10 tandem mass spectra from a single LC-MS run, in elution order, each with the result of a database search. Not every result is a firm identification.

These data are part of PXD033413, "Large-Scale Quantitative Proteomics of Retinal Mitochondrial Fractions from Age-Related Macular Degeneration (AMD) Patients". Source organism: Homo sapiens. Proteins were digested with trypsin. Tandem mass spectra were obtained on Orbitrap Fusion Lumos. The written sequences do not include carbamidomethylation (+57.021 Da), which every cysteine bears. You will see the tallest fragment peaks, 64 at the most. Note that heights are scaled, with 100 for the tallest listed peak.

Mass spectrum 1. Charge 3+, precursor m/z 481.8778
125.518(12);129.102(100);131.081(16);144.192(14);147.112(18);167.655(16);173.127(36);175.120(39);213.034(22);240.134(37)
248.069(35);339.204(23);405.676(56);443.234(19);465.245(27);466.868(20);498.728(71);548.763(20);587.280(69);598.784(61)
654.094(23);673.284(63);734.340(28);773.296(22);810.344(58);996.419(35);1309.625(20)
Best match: SCTVSVHCSNHR (0.90)
Fragment ions: 498.728 (y8++), 673.284 (y5), 598.784 (y10++), 810.344 (y6), 405.676 (y6++), 175.120 (y1), 248.069 (b2)

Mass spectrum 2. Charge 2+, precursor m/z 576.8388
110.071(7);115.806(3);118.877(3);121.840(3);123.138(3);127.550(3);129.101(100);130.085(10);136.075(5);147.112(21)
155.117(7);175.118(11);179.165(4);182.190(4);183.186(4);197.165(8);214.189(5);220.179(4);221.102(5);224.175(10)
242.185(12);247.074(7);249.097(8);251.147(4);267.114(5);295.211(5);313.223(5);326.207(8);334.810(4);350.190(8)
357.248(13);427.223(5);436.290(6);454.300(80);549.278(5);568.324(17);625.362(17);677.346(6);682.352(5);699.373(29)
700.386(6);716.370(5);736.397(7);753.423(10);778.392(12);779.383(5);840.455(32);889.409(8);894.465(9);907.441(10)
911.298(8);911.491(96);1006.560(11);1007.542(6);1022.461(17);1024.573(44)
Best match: KLASQGNPPLK (0.99)
Fragment ions: 129.101 (y1-H2O), 911.491 (y9), 454.300 (y4), 1024.573 (y10), 840.455 (y8), 699.373 (b7), 147.112 (y1), 625.362 (y6), 568.324 (parent-NH3++), 357.248 (y3), 242.185 (b2), 1006.560 (b10), 130.085 (y1-NH3), 753.423 (y7), 224.175 (b2-H2O), 894.465 (y9-NH3), 350.190 (b7++), 736.397 (y7-NH3), 1007.542 (y10-NH3), 436.290 (y4-H2O), 295.211 (b3-H2O), 682.352 (b7-NH3), 214.189 (a2), 313.223 (b3)

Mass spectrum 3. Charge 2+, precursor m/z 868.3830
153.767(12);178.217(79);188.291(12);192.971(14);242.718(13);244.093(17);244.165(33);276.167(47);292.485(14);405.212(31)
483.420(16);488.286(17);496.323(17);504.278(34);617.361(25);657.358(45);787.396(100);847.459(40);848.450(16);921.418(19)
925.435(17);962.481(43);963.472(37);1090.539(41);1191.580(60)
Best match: none found

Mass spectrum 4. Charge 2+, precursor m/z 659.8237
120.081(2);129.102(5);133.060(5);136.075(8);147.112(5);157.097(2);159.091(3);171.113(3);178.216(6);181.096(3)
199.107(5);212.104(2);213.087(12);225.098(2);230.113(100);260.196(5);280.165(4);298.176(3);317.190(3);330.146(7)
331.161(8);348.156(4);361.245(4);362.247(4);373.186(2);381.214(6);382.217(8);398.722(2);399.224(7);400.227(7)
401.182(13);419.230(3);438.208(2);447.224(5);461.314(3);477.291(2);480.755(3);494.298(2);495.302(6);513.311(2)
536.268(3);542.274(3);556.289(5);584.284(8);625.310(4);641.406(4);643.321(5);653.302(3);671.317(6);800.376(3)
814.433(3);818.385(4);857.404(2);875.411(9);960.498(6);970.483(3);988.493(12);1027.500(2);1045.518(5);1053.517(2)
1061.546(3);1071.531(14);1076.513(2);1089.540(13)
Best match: not identified

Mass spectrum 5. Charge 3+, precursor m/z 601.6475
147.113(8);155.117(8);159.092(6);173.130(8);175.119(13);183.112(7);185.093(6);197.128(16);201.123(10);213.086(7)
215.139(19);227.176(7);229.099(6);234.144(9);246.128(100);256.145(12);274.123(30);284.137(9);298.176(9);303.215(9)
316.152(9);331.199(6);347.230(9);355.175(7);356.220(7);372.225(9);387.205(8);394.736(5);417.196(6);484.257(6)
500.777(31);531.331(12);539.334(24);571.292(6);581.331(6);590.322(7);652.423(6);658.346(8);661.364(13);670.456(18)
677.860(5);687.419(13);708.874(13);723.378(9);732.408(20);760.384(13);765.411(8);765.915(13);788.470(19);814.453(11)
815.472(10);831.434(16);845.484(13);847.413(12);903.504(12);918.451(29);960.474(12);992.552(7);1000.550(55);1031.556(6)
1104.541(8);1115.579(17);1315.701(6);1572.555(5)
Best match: CILTTVDPDTGVIDRK (0.99)
Fragment ions: 246.128 (a2), 1000.550 (y9), 500.777 (y9++), 274.123 (b2), 215.139 (int(LT)), 788.470 (y7), 1115.579 (y10), 197.128 (int(LT-H2O)), 687.419 (y6), 708.874 (y13++), 765.915 (y14++ iso1), 903.504 (y8), 531.331 (y4), 201.123 (int(TV)), 303.215 (y2), 316.152 (int(TVD)), 765.411 (y14++), 147.113 (y1), 658.346 (y12++), 387.205 (b3), 173.130 (int(TV-CO)), 227.176 (int(IL)), 213.086 (int(DP)), 183.112 (int(TV-H2O)), 185.093 (int(DP-CO)), 1315.701 (y12), 571.292 (b5-H2O), 394.736 (y7++)
Likely co-fragmented peptide: NPFLAAVTTNR (2+), giving 175.119 (y1), 661.364 (y6), 732.408 (y7), 814.453 (b8), 845.484 (y8), 992.552 (y9)

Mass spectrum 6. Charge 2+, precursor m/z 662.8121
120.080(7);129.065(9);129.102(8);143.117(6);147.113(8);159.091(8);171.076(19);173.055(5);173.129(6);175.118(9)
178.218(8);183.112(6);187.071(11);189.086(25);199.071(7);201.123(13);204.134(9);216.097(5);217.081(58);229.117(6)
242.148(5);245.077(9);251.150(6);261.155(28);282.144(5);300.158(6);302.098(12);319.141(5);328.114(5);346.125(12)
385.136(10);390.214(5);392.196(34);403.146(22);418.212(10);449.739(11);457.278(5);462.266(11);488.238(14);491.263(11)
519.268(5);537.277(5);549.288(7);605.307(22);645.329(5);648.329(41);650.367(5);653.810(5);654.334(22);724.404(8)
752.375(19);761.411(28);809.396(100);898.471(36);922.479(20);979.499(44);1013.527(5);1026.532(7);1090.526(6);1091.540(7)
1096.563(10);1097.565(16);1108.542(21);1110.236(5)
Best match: TDEGLGFNVMGGK (0.99)
Fragment ions: 809.396 (y8), 217.081 (b2), 979.499 (y10), 392.196 (y4), 261.155 (y3), 189.086 (a2), 605.307 (y6), 403.146 (b4), 1108.542 (y11), 922.479 (y9), 752.375 (y7), 302.098 (int(DEG)), 346.125 (b3), 187.071 (int(EG)), 491.263 (y5), 385.136 (b4-H2O), 245.077 (int(DE)), 204.134 (y2), 147.113 (y1), 129.102 (y1-H2O), 199.071 (b2-H2O), 120.080 (immonium F), 300.158 (int(EGL)), 1090.526 (y11-H2O), 319.141 (int(GFN)), 328.114 (b3-H2O), 653.810 (parent-H2O++), 282.144 (int(EGL-H2O))

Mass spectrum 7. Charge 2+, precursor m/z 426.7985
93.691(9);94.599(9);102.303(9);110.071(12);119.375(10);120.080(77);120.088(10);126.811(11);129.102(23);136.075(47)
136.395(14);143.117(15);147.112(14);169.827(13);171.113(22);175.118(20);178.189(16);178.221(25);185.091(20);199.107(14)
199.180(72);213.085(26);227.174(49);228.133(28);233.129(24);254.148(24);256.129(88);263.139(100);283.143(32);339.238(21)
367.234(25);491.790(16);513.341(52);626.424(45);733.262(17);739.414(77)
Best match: LLLPGVIK (0.55)
Fragment ions: 199.180 (a2), 513.341 (y5), 227.174 (b2), 626.424 (y6), 367.234 (int(LPGV)), 254.148 (int(PGV)), 129.102 (y1-H2O), 147.112 (y1)

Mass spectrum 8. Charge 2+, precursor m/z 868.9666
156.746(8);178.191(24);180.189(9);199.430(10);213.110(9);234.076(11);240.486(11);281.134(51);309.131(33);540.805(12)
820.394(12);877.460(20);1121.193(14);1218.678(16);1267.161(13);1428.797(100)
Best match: GGGHPLDLLSVTLASGSR (0.60)
Fragment ions: 1428.797 (y14), 281.134 (a4), 309.131 (b4), 877.460 (y9), 1218.678 (y12)

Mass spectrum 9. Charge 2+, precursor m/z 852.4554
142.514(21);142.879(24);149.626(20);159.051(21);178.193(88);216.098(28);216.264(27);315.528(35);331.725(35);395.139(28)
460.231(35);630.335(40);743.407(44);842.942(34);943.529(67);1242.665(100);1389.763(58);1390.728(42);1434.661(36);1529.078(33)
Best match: AGSVFGEISLLAVGGGNR (0.90)
Fragment ions: 1242.665 (y13), 943.529 (y10), 1389.763 (y14), 743.407 (y8), 630.335 (y7), 460.231 (y5), 216.098 (b3)

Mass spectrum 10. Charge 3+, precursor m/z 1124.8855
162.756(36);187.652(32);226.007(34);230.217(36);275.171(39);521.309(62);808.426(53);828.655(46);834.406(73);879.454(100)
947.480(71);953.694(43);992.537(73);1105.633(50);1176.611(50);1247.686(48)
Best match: EVFDFLTILQCCPTSDGAAAAILASEAFVQK (0.60)
Fragment ions: 879.454 (y8), 834.406 (b7-H2O), 992.537 (y9), 947.480 (b8-H2O), 521.309 (y4), 808.426 (y7), 1105.633 (y10), 1247.686 (y12), 275.171 (y2)